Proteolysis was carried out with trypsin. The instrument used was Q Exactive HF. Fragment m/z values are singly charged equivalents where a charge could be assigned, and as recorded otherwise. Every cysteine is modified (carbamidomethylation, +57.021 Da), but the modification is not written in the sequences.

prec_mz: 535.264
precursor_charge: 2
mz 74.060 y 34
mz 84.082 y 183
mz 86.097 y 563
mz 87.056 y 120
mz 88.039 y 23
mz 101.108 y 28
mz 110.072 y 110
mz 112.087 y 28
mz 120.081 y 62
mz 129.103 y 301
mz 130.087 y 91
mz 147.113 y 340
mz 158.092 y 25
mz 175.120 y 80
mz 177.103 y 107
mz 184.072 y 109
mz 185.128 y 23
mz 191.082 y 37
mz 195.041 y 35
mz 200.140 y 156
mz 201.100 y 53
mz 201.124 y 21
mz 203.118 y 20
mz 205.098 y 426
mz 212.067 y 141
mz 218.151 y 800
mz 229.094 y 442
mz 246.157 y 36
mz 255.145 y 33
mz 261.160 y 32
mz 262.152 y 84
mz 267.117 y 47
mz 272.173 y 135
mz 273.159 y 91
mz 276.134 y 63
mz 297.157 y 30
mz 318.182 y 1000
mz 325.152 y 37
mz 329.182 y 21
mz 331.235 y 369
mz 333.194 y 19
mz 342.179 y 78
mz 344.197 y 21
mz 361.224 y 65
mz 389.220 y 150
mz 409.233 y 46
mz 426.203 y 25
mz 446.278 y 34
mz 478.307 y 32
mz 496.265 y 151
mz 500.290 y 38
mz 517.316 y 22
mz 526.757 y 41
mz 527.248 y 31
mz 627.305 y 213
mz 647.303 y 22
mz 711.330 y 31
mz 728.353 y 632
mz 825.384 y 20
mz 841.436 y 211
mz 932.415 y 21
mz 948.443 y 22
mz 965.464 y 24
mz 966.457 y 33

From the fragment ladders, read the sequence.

Neutral precursor mass: 1068.513 Da, from m/z 535.264 at charge 2+.

Stepping through the y ions from the C-terminus, beginning from water plus a proton (19.018):
y1 175.120: +156.102 = R
y2 272.173: +97.053 = P
y3 409.233: +137.060 = H
y4 496.265: +87.032 = S
y5 627.305: +131.040 = M
y6 728.353: +101.048 = T
y7 841.436: +113.083 = L/I
Intact peptide (MH+) less the final y ion: 228.08 = a gap that fits M + P, or N + N (order open)

b series, reading in from the N-terminus, initial value a proton (1.007):
b2 229.094: +228.087 = a gap that fits M + P, or N + N (order open)
b3 342.179: +113.085 = L/I

These steps get as far as (228.087 Da)LTMSHPR, leaving the gaps open. Leu and Ile weigh the same, so both are written L.

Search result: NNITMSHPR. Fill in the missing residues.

- NN: calculated 228.086, observed 228.087
Calculated mass 1068.513 Da; observed 1068.513 Da.

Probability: 99%
Fragment matches: imm. T = 74.060, imm. L/I = 86.097, a1 = 87.056, imm. H = 110.072, imm. R-17 = 112.087, y1-17 = 158.092, y1 = 175.120, a2 = 201.100, b2-17 = 212.067, b2 = 229.094, y2-17 = 255.145, y2 = 272.173, b3-17 = 325.152, int(NIT) = 329.182, b3 = 342.179, y3 = 409.233, b4-17 = 426.203, y4 = 496.265, precursor-17^2 = 526.757, y5 = 627.305, y6-17 = 711.330, y6 = 728.353, y7 = 841.436